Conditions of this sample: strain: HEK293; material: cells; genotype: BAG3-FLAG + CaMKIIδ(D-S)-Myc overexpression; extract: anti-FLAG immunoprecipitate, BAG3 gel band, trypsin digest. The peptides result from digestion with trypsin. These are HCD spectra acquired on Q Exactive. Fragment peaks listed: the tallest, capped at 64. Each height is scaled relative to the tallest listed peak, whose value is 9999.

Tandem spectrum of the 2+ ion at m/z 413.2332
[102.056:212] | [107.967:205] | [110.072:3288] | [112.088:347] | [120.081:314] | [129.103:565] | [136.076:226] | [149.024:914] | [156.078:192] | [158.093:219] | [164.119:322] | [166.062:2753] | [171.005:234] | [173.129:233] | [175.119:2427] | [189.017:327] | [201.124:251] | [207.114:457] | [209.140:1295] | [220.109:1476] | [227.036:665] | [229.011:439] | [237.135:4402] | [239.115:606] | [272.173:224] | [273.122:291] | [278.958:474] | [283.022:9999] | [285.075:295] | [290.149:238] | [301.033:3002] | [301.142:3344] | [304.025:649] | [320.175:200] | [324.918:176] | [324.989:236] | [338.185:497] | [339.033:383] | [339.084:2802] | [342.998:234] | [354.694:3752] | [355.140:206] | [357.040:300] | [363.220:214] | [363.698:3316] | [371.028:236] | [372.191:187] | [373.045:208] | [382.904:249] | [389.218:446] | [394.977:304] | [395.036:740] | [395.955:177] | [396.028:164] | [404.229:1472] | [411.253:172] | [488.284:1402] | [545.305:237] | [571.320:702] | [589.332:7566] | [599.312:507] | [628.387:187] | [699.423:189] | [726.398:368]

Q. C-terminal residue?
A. Arginine, i.e. R.

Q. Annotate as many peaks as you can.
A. y1 +R 175.119 | y2 +D 290.149 | y3 +V 389.218 | y4 +V 488.284 | y5 +T 589.332 | y6 +H 726.398 | y6(2+) 363.698 | b2 +VH 237.135 | b3 +T 338.185 | y1-NH3 158.093 | y2-NH3 273.122 | y3-NH3 372.191 | y5-H2O 571.320 | y6-H2O(2+) 354.694 | b3-H2O 320.175 | a2 209.140 | parent-H2O(2+) 404.229 | TV-CO internal 173.129 | TV internal 201.124 | HT internal 239.115 | imm. H 110.072 | imm. R-NH3 112.088

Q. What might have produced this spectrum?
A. VHTVVDR, almost certain

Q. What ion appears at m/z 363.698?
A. Peak m/z 363.698 -> y6(2+): the last 6 residues (HTVVDR), charge 2+.